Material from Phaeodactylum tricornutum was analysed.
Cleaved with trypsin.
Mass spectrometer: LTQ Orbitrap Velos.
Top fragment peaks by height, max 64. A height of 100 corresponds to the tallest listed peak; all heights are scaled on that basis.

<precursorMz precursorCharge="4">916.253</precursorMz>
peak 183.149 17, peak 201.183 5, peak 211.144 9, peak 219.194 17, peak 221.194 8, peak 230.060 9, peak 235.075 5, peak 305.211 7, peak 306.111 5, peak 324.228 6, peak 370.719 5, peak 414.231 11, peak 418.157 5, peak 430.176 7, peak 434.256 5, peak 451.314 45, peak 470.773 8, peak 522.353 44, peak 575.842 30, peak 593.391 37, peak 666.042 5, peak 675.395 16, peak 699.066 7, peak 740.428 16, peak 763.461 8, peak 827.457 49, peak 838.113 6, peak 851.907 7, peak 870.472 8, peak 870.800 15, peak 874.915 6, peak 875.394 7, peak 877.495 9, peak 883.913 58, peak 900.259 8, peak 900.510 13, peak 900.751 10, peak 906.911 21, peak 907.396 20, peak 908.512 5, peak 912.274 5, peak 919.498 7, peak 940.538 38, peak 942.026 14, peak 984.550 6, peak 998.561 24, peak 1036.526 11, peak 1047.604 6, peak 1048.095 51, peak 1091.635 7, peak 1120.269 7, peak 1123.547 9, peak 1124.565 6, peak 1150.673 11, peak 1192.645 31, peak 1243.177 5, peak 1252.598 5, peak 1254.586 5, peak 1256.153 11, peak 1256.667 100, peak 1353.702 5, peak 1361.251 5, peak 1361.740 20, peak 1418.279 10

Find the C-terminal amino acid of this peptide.
K (lysine).

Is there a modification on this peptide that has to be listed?
Yes. Modification list: an iTRAQ 8-plex tag on the N-terminus, an iTRAQ 8-plex tag on K10, oxidation on M22 and an iTRAQ 8-plex tag on K25.

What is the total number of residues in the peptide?
25 residues long.

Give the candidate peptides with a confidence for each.
(itraq8)-ELQPFSDSIK(itraq8)ELVSSDQPILSM(ox)AAK(itraq8) (confident)

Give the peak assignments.
1256.667 = b17++ | 1048.095 = b13++ | 827.457 = y5+ | 451.314 = y1+ | 522.353 = y2+ | 940.538 = y6+ | 593.391 = y3+ | 1192.645 = b16++ | 575.842 = y8++ | 998.561 = b12++ | 1361.740 = b19++ | 183.149 = int PI-CO | 675.395 = b3+ | 740.428 = y4+ | 942.026 = b11++ | 900.510 = p-CH4SO++++ 13C | 414.231 = y5++ | 1150.673 = y8+ | 1418.279 = b20++ | 877.495 = b10++ | 211.144 = int PI | 470.773 = y6++ | 900.259 = p-CH4SO++++ | 763.461 = y5-CH4SO+ | 305.211 = cleaved tag | 324.228 = int PIL | 434.256 = b1+ | 418.157 = int SSDQ | 370.719 = y4++ | 235.075 = int SM(ox) | 306.111 = int SM(ox)A

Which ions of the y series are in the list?
y1, y2, y3, y4, y5, y6 and y8.

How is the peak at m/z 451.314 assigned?
You are looking at y1+ at m/z 451.314, which corresponds to the last residue (K), charge 1+.

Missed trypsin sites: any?
1 (after K10).